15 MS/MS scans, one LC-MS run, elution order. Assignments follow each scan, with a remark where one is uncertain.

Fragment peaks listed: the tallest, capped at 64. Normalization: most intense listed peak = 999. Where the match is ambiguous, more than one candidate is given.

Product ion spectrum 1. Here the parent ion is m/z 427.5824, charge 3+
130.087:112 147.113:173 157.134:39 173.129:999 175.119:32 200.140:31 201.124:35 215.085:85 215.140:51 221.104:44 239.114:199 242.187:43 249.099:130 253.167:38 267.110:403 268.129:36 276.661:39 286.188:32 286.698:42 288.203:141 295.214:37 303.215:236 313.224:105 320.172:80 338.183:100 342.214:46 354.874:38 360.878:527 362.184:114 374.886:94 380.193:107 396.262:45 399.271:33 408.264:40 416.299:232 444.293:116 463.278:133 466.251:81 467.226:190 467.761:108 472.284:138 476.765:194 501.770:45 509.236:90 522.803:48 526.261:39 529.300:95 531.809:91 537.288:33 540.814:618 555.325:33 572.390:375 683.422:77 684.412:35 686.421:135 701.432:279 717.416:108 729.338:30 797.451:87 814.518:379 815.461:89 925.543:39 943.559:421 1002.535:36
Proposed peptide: SIHELEK(fo)IRK
Reliability: strong, 90%
Could also be: none close
Error: +0.4 ppm
Neutral mass: 1279.725 Da
Residues the ladder does not order: S1-I2
Fragment assignments:
130.087 112 y1-NH3
147.113 173 y1
157.134 39 none
173.129 999 a2
175.119 32 none
200.140 31 y3-NH3²⁺
201.124 35 b2
215.085 85 none
215.140 51 none
221.104 44 none
239.114 199 HE-CO internal
242.187 43 none
249.099 130 HE-H2O internal
253.167 38 none
267.110 403 HE internal
268.129 36 none
276.661 39 none
286.188 32 y2-NH3
286.698 42 y4²⁺
288.203 141 none
295.214 37 none
303.215 236 y2
313.224 105 none
320.172 80 b3-H2O
338.183 100 b3
342.214 46 y5-H2O²⁺
354.874 38 none
360.878 527 y8³⁺
362.184 114 IHE-H2O internal
374.886 94 none
380.193 107 IHE internal
396.262 45 none
399.271 33 y3-NH3
408.264 40 none
416.299 232 y3
444.293 116 none
463.278 133 y7-H2O²⁺
466.251 81 none
467.226 190 b4
467.761 108 none
472.284 138 y7²⁺
476.765 194 none
501.770 45 none
509.236 90 HELE internal
522.803 48 none
526.261 39 none
529.300 95 none
531.809 91 y8-H2O²⁺
537.288 33 none
540.814 618 y8²⁺
555.325 33 EK(fo)IR internal
572.390 375 y4
683.422 77 y5-H2O
684.412 35 y5-NH3
686.421 135 none
701.432 279 y5
717.416 108 none
729.338 30 none
797.451 87 none
814.518 379 y6
815.461 89 none
925.543 39 y7-H2O
943.559 421 y7
1002.535 36 none

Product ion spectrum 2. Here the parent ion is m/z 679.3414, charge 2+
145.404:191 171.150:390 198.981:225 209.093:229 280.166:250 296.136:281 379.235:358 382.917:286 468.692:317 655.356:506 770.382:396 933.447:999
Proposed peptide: EPVVYDTH(cam)VNK
Reliability: very weak, 35%
Could also be: something else, moderate, 65%
Neutral mass: 1356.668 Da
Fragment assignments:
145.404 191 none
171.150 390 none
198.981 225 none
209.093 229 b2-H2O
280.166 250 none
296.136 281 TH(cam) internal
379.235 358 none
382.917 286 none
468.692 317 none
655.356 506 y5
770.382 396 y6
933.447 999 y7

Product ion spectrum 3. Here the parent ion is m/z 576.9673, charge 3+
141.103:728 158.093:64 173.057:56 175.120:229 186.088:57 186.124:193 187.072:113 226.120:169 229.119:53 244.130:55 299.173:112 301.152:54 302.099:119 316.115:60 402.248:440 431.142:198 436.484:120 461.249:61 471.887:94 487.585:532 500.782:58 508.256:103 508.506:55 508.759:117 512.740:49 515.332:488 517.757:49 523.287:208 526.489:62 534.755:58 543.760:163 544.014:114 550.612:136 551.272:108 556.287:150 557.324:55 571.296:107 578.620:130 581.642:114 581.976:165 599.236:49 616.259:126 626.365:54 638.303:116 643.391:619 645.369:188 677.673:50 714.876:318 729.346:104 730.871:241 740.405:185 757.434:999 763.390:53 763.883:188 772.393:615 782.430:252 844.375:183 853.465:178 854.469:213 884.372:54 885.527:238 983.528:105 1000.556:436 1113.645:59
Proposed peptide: (cam)-KDGEEIDKNQINIR
Reliability: strong, 85%
Could also be: something else, very weak, 15%
Error: -0.1 ppm
Neutral mass: 1727.880 Da
Residues the ladder does not order: G3-E5, N12-I13
Fragment assignments:
141.103 728 none
158.093 64 y1-NH3
173.057 56 DG internal
175.120 229 y1
186.088 57 none
186.124 193 b1
187.072 113 GE internal
226.120 169 none
229.119 53 ID internal
244.130 55 DK internal
299.173 112 none
301.152 54 b2
302.099 119 DGE internal
316.115 60 GEE internal
402.248 440 y3
431.142 198 DGEE internal
436.484 120 none
461.249 61 none
471.887 94 none
487.585 532 none
500.782 58 y8²⁺
508.256 103 none
508.506 55 none
508.759 117 none
512.740 49 none
515.332 488 y4
517.757 49 none
523.287 208 none
526.489 62 none
534.755 58 b9-H2O²⁺
543.760 163 b9²⁺
544.014 114 none
550.612 136 none
551.272 108 none
556.287 150 none
557.324 55 y9²⁺
571.296 107 parent-NH3³⁺
578.620 130 none
581.642 114 none
581.976 165 none
599.236 49 b5-NH3
616.259 126 b5
626.365 54 y5-NH3
638.303 116 none
643.391 619 y5
645.369 188 none
677.673 50 none
714.876 318 y12²⁺
729.346 104 b6
730.871 241 none
740.405 185 y6-NH3
757.434 999 y6
763.390 53 y13-H2O²⁺
763.883 188 y13-NH3²⁺
772.393 615 y13²⁺
782.430 252 none
844.375 183 b7
853.465 178 none
854.469 213 none
884.372 54 none
885.527 238 y7
983.528 105 y8-NH3
1000.556 436 y8
1113.645 59 y9

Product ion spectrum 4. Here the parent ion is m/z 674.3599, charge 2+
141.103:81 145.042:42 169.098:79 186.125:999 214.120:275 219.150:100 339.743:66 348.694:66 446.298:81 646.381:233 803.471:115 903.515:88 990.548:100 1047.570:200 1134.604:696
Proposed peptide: NVSGSTK(fo)AEVTVK
Reliability: strong, 85%
Could also be: something else, very weak, 15%
Error: +0.8 ppm
Neutral mass: 1346.705 Da
Residues the ladder does not order: N1-V2, T6-K7, A8-E9, V10-K13
Fragment assignments:
141.103 81 none
145.042 42 none
169.098 79 none
186.125 999 a2
214.120 275 b2
219.150 100 none
339.743 66 none
348.694 66 none
446.298 81 y4
646.381 233 y6
803.471 115 none
903.515 88 y8
990.548 100 y9
1047.570 200 y10
1134.604 696 y11

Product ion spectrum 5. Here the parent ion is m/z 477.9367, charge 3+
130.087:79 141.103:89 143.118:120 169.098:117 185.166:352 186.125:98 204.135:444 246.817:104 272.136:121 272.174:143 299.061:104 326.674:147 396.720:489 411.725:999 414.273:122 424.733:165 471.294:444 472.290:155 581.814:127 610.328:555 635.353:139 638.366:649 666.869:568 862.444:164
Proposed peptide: VLDRPGPPEGPLK(cam)
Reliability: very weak, 30%
Could also be: VLDRPGPPE(cam)GPLK, very weak, 5%; something else, moderate, 65%
Neutral mass: 1430.788 Da
Fragment assignments for the first candidate:
130.087 79 none
141.103 89 none
143.118 120 none
169.098 117 none
185.166 352 a2
186.125 98 y1-H2O
204.135 444 y1
246.817 104 none
272.136 121 DR internal
272.174 143 none
299.061 104 none
326.674 147 none
396.720 489 none
411.725 999 none
414.273 122 y3
424.733 165 none
471.294 444 y4
472.290 155 none
581.814 127 none
610.328 555 y11²⁺
635.353 139 none
638.366 649 b6
666.869 568 y12²⁺
862.444 164 none

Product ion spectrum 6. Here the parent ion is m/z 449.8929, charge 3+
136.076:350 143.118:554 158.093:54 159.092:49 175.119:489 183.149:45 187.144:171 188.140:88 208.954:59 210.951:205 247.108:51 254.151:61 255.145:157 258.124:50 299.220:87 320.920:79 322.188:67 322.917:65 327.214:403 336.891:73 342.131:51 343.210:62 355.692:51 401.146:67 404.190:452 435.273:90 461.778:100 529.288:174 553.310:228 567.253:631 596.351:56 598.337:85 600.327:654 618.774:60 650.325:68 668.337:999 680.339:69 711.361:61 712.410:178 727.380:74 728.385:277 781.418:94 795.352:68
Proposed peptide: (cam)-RLPEDLYNDR
Reliability: moderate, 70%
Could also be: something else, very weak, 30%
Neutral mass: 1346.657 Da
Fragment assignments:
136.076 350 imm. Y
143.118 554 none
158.093 54 y1-NH3
159.092 49 none
175.119 489 y1
183.149 45 none
187.144 171 none
188.140 88 none
208.954 59 none
210.951 205 none
247.108 51 none
254.151 61 none
255.145 157 none
258.124 50 none
299.220 87 a2
320.920 79 none
322.188 67 none
322.917 65 none
327.214 403 b2
336.891 73 none
342.131 51 PED internal
343.210 62 none
355.692 51 none
401.146 67 none
404.190 452 y3
435.273 90 none
461.778 100 none
529.288 174 none
553.310 228 b4
567.253 631 y4
596.351 56 none
598.337 85 none
600.327 654 none
618.774 60 none
650.325 68 b5-H2O
668.337 999 b5
680.339 69 y5
711.361 61 none
712.410 178 none
727.380 74 none
728.385 277 none
781.418 94 b6
795.352 68 none

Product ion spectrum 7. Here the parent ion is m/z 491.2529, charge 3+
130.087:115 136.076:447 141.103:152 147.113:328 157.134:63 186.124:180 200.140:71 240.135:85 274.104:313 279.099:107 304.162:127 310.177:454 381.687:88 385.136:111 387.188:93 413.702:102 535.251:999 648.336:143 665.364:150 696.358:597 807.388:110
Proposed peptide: (cam)-KAYDLQSDAIYK
Reliability: moderate, 70%
Could also be: K(cam)AYDLQSDAIYK, very weak, 5%; something else, very weak, 25%
Neutral mass: 1470.737 Da
Fragment assignments for the first candidate:
130.087 115 y1-NH3
136.076 447 imm. Y
141.103 152 none
147.113 328 y1
157.134 63 none
186.124 180 b1
200.140 71 none
240.135 85 b2-NH3
274.104 313 SDA internal
279.099 107 YD internal
304.162 127 none
310.177 454 y2
381.687 88 none
385.136 111 none
387.188 93 SDAI internal
413.702 102 none
535.251 999 b4
648.336 143 b5
665.364 150 none
696.358 597 y6
807.388 110 y7-NH3

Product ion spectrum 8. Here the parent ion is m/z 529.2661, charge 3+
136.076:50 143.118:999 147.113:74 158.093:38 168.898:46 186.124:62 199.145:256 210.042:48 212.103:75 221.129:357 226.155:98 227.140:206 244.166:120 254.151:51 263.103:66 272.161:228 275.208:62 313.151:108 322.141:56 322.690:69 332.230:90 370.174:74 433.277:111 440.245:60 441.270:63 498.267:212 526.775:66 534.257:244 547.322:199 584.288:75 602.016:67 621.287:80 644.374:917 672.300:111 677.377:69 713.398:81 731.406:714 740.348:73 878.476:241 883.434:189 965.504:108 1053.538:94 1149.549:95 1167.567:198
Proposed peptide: (cam)-LTFDSSFSPNTGKK
Reliability: moderate, 75%
Could also be: something else, very weak, 25%
Neutral mass: 1584.776 Da
Fragment assignments:
136.076 50 none
143.118 999 a1
147.113 74 y1
158.093 38 none
168.898 46 none
186.124 62 GK internal
199.145 256 none
210.042 48 none
212.103 75 PN internal
221.129 357 none
226.155 98 none
227.140 206 none
244.166 120 a2
254.151 51 b2-H2O
263.103 66 FD internal
272.161 228 b2
275.208 62 y2
313.151 108 PNT internal
322.141 56 SSF internal
322.690 69 y6²⁺
332.230 90 y3
370.174 74 PNTG internal
433.277 111 y4
440.245 60 none
441.270 63 none
498.267 212 PNTGK internal
526.775 66 y10²⁺
534.257 244 b4
547.322 199 y5
584.288 75 y11²⁺
602.016 67 none
621.287 80 b5
644.374 917 y6
672.300 111 none
677.377 69 none
713.398 81 y7-H2O
731.406 714 y7
740.348 73 none
878.476 241 y8
883.434 189 none
965.504 108 y9
1053.538 94 none
1149.549 95 y11-H2O
1167.567 198 y11

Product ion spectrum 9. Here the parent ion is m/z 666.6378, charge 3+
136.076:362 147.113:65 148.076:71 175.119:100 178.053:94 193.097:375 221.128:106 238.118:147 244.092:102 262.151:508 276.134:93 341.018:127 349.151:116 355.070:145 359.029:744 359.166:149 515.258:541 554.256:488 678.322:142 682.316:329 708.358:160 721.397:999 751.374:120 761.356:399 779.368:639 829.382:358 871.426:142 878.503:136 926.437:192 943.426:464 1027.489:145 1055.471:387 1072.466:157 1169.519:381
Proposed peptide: RSDK(fo)YTFENFQYESR
Reliability: strong, 90%
Could also be: none close
Error: +0.0 ppm
Neutral mass: 1996.892 Da
Residues the ladder does not order: R1-D3, Y12-E13
Fragment assignments:
136.076 362 imm. Y
147.113 65 none
148.076 71 none
175.119 100 y1
178.053 94 none
193.097 375 none
221.128 106 none
238.118 147 none
244.092 102 EN internal
262.151 508 y2
276.134 93 FQ internal
341.018 127 none
349.151 116 none
355.070 145 none
359.029 744 none
359.166 149 b3
515.258 541 b4
554.256 488 y4
678.322 142 b5
682.316 329 y5
708.358 160 none
721.397 999 none
751.374 120 a6
761.356 399 b6-H2O
779.368 639 b6
829.382 358 y6
871.426 142 none
878.503 136 none
926.437 192 b7
943.426 464 y7
1027.489 145 a8
1055.471 387 b8
1072.466 157 y8
1169.519 381 b9

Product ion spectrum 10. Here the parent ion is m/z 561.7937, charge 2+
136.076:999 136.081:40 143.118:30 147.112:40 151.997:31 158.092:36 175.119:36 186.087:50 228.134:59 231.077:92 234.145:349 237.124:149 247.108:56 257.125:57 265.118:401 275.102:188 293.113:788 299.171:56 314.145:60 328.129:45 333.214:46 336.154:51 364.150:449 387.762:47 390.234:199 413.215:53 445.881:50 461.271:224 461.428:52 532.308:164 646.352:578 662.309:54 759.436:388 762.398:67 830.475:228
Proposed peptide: (fo)-TYALNAAGVSK
Reliability: strong, 85%
Could also be: something else, very weak, 15%
Error: +1.0 ppm
Neutral mass: 1121.573 Da
Residues the ladder does not order: T1-Y2
Fragment assignments:
136.076 999 imm. Y
136.081 40 none
143.118 30 none
147.112 40 y1
151.997 31 none
158.092 36 NA-CO internal
175.119 36 none
186.087 50 NA internal
228.134 59 LN internal
231.077 92 none
234.145 349 y2
237.124 149 none
247.108 56 none
257.125 57 NAA internal
265.118 401 a2
275.102 188 b2-H2O
293.113 788 b2
299.171 56 ALN internal
314.145 60 NAAG internal
328.129 45 none
333.214 46 y3
336.154 51 a3
364.150 449 b3
387.762 47 none
390.234 199 y4
413.215 53 none
445.881 50 none
461.271 224 y5
461.428 52 none
532.308 164 y6
646.352 578 y7
662.309 54 b6
759.436 388 y8
762.398 67 none
830.475 228 y9

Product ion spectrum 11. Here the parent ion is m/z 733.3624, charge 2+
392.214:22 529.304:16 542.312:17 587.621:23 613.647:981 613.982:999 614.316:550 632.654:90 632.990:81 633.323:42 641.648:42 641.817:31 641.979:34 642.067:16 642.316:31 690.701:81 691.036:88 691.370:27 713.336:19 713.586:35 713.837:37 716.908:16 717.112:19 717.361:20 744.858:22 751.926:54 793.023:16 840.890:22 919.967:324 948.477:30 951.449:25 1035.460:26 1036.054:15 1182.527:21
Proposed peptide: IGIFGQDEDVTSK(cam)
Reliability: very weak, 15%
Could also be: IGIFGQDE(cam)DVTSK, very weak, 10%; IGIFGQD(cam)EDVTSK, very weak, 5%; IGIFGQDED(cam)VTSK, very weak, 5%; something else, moderate, 65%
Neutral mass: 1464.710 Da
Fragment assignments for the first candidate:
392.214 22 y3
529.304 16 none
542.312 17 none
587.621 23 none
613.647 981 none
613.982 999 none
614.316 550 none
632.654 90 none
632.990 81 none
633.323 42 none
641.648 42 none
641.817 31 none
641.979 34 none
642.067 16 none
642.316 31 none
690.701 81 none
691.036 88 none
691.370 27 none
713.336 19 none
713.586 35 none
713.837 37 none
716.908 16 none
717.112 19 none
717.361 20 none
744.858 22 none
751.926 54 none
793.023 16 none
840.890 22 none
919.967 324 none
948.477 30 none
951.449 25 none
1035.460 26 y9
1036.054 15 none
1182.527 21 y10

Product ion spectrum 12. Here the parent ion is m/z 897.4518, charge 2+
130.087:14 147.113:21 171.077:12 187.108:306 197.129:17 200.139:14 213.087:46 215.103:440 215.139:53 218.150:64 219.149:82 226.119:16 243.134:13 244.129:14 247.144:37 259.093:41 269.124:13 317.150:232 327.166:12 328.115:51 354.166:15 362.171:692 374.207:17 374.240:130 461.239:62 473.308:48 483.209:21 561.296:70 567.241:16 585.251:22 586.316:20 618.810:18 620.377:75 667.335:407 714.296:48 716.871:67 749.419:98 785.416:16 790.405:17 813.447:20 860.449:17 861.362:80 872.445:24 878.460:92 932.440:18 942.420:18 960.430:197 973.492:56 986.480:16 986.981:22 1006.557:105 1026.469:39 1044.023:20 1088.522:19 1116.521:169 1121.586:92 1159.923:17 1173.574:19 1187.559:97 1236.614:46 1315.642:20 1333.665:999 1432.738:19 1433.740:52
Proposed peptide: DVFVPDDKEEFVK(fo)AK
Reliability: strong, 90%
Could also be: none close
Error: +0.4 ppm
Neutral mass: 1792.889 Da
Residues the ladder does not order: D1-V2
Fragment assignments:
130.087 14 y1-NH3
147.113 21 y1
171.077 12 none
187.108 306 a2
197.129 17 VP internal
200.139 14 y2-H2O
213.087 46 PD internal
215.103 440 b2
215.139 53 none
218.150 64 y2
219.149 82 VF-CO internal
226.119 16 none
243.134 13 none
244.129 14 DK internal
247.144 37 VF internal
259.093 41 EE internal
269.124 13 none
317.150 232 none
327.166 12 none
328.115 51 PDD internal
354.166 15 none
362.171 692 b3
374.207 17 none
374.240 130 y3
461.239 62 b4
473.308 48 y4
483.209 21 none
561.296 70 y9²⁺
567.241 16 none
585.251 22 PDDKE internal
586.316 20 none
618.810 18 y10²⁺
620.377 75 y5
667.335 407 y11²⁺
714.296 48 PDDKEE internal
716.871 67 y12²⁺
749.419 98 y6
785.416 16 none
790.405 17 y13²⁺
813.447 20 none
860.449 17 y7-H2O
861.362 80 none
872.445 24 none
878.460 92 y7
932.440 18 none
942.420 18 none
960.430 197 none
973.492 56 none
986.480 16 none
986.981 22 none
1006.557 105 y8
1026.469 39 none
1044.023 20 none
1088.522 19 none
1116.521 169 none
1121.586 92 y9
1159.923 17 none
1173.574 19 none
1187.559 97 none
1236.614 46 y10
1315.642 20 y11-H2O
1333.665 999 y11
1432.738 19 y12
1433.740 52 none

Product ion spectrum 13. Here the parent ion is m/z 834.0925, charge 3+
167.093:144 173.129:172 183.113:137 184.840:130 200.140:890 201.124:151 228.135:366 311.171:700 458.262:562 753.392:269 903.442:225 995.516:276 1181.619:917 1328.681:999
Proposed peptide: NLTVTETQDAVFSVELTH(cam)PDVK
Reliability: weak, 40%
Could also be: something else, weak, 60%
Neutral mass: 2499.256 Da
Fragment assignments:
167.093 144 none
173.129 172 TV-CO internal
183.113 137 TV-H2O internal
184.840 130 none
200.140 890 a2
201.124 151 TV internal
228.135 366 b2
311.171 700 b3-H2O
458.262 562 y4
753.392 269 y6
903.442 225 none
995.516 276 y8
1181.619 917 y10
1328.681 999 y11

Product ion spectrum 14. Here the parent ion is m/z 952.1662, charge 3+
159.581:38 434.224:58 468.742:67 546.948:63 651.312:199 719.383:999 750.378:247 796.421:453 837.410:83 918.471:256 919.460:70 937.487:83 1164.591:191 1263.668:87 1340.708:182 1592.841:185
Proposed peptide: EEHVK(fo)VSVLDVPGPPGPIEISNVSAEK
Reliability: very weak, 35%
Could also be: something else, moderate, 65%
Neutral mass: 2853.477 Da
Fragment assignments:
159.581 38 none
434.224 58 y4
468.742 67 b8²⁺
546.948 63 none
651.312 199 b5
719.383 999 y14²⁺
750.378 247 b6
796.421 453 y16²⁺
837.410 83 b7
918.471 256 b8-H2O
919.460 70 b8-NH3
937.487 83 none
1164.591 191 b10
1263.668 87 b11
1340.708 182 y13
1592.841 185 none

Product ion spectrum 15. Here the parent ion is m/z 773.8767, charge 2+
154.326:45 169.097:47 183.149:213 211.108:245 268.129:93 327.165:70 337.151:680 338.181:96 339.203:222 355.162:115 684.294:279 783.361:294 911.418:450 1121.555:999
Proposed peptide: LN(-nh3)GSAPIQVC(cam)WYR
Reliability: moderate, 75%
Could also be: something else, very weak, 25%
Neutral mass: 1545.739 Da
Fragment assignments:
154.326 45 none
169.097 47 AP internal
183.149 213 none
211.108 245 b2
268.129 93 b3
327.165 70 a4
337.151 680 b4-H2O
338.181 96 y2
339.203 222 PIQ internal
355.162 115 b4
684.294 279 y4
783.361 294 y5
911.418 450 y6
1121.555 999 y8

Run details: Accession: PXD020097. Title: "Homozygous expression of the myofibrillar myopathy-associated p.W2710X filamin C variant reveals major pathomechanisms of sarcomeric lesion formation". Organism(s): Mus musculus. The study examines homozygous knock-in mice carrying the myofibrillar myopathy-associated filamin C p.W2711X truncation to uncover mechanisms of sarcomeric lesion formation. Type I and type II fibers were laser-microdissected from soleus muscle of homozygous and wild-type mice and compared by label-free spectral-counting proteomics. The sample: material: soleus muscle fiber sarcoplasm, laser-microdissected; extract: tryptic digest. Proteolysis was carried out with trypsin. What were the spectra measured on? Q Exactive.